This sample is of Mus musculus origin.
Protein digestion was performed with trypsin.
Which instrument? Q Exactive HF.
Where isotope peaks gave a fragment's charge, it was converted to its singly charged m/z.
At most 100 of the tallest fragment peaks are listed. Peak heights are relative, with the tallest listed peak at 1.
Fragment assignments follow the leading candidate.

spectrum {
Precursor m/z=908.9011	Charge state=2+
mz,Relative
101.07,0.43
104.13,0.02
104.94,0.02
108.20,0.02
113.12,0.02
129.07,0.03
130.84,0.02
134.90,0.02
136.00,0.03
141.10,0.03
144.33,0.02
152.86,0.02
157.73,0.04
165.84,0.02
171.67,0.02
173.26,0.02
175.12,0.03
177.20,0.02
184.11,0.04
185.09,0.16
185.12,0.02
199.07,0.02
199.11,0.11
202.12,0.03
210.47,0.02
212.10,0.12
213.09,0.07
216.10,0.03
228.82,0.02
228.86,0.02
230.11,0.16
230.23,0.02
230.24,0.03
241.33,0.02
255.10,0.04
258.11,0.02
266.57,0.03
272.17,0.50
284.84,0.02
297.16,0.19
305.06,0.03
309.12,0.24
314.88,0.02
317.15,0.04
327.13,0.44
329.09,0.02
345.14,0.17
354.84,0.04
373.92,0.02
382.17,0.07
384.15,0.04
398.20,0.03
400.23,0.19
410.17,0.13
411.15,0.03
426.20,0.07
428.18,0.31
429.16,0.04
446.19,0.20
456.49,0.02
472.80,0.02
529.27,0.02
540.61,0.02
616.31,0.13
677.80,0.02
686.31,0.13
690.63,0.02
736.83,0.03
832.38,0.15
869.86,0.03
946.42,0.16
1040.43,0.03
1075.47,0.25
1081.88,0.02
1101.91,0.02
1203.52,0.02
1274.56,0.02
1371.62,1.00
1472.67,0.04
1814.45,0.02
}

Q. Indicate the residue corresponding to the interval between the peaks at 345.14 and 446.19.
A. The match is threonine (T): gap 101.05, residue mass 101.05.

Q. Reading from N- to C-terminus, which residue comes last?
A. R, arginine.

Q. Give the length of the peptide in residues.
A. Length: 16 residues.

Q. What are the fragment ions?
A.
- y1 +R, 175.12
- y2 +P, 272.17
- y3 +Q, 400.23
- y4 +E, 529.27
- y5 +S, 616.31
- y7 +SE, 832.38
- y8 +N, 946.42
- y9 +E, 1075.47
- y10 +Q, 1203.52
- y11 +A, 1274.56
- y12 +P, 1371.62
- y12++, 686.31
- y13 +T, 1472.67
- y13++, 736.83
- b3 +ESQ, 345.14
- b4 +T, 446.19
- y12-NH3++, 677.80
- b2-H2O, 199.07
- b3-H2O, 327.13
- b4-H2O, 428.18
- b4-NH3, 429.16
- a3, 317.15
- int. TP, 199.11
- int. QT-CO, 202.12
- int. QT-H2O, 212.10
- int. SQ, 216.10
- int. QT, 230.11
- int. QE, 258.11
- int. PAQ, 297.16
- int. QTPA, 398.20
- int. PAQE, 426.20
- imm. Q, 101.07

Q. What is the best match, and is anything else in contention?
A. ESQTPAQENSESEQPR, 99%

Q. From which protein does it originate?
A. Transcription termination factor 1 (Ttf1, Q62187), residues 128 to 143.